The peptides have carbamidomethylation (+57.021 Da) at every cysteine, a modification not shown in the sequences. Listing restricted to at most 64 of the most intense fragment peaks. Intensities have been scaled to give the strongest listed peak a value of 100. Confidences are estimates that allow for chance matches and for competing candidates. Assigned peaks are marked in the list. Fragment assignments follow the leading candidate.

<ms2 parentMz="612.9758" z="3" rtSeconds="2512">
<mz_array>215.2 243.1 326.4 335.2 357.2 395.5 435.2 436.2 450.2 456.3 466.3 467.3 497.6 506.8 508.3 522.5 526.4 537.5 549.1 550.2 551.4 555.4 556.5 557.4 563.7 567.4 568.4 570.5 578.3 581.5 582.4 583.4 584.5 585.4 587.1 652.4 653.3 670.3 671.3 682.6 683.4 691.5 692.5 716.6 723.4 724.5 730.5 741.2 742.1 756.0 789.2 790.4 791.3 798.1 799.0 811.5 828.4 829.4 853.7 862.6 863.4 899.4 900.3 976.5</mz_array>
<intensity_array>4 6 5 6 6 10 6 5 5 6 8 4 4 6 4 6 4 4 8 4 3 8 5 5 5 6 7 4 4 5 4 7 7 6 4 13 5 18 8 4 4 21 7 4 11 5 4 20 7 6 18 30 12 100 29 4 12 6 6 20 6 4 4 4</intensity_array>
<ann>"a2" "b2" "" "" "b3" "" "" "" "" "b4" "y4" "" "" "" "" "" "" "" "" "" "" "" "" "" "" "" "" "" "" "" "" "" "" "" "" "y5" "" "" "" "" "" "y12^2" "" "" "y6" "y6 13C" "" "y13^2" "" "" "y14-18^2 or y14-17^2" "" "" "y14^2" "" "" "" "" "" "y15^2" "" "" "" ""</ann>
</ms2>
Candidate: IENVNTKEDAAWYVGK - confident, 99%
Modifications: none; Molecular formula: C82H125N21O27; Theoretical neutral mass: 1835.9054 Da; Error: +0.1 ppm; Matched intensity: 41%; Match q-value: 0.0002; Species: Trypanosoma cruzi; Precursor neutral mass: 1835.906 Da

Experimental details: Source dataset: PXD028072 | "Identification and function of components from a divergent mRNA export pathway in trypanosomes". Organism of origin: Trypanosoma cruzi Dm28c. The sample: strain: Dm28c; genotype: wild type. The proteins underwent trypsin digestion. Instrument used: LTQ Orbitrap XL ETD. MS2 resolution: low (0.5 m/z tolerance).